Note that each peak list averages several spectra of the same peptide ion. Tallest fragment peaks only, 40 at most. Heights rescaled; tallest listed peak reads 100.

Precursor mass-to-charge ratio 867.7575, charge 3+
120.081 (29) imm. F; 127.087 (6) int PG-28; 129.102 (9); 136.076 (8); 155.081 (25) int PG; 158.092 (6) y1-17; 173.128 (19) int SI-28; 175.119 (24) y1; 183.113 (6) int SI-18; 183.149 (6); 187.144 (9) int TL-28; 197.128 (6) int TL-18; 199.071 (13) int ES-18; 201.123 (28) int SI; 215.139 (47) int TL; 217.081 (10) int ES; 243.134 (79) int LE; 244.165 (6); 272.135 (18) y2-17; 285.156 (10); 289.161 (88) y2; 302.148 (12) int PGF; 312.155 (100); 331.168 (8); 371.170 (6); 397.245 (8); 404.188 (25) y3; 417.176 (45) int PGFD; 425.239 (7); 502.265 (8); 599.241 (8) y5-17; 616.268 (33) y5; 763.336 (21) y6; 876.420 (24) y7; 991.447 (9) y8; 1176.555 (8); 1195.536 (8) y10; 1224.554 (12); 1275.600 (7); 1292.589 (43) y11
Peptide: GHTGGTLDKLESIPGFDIFPDDNR [high]
PTMs: none; Theoretical neutral mass: 2600.2507 Da; Share of listed intensity explained: 76%; Bond coverage: 9 of 23; From protein: Thymidine phosphorylase (deoA, P07650); Taxon: Escherichia coli; Order not fixed by the main ion series: G1-I13, G15-F16, P20-D21

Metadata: organism=Escherichia coli. The technique used to fragment the peptides was HCD.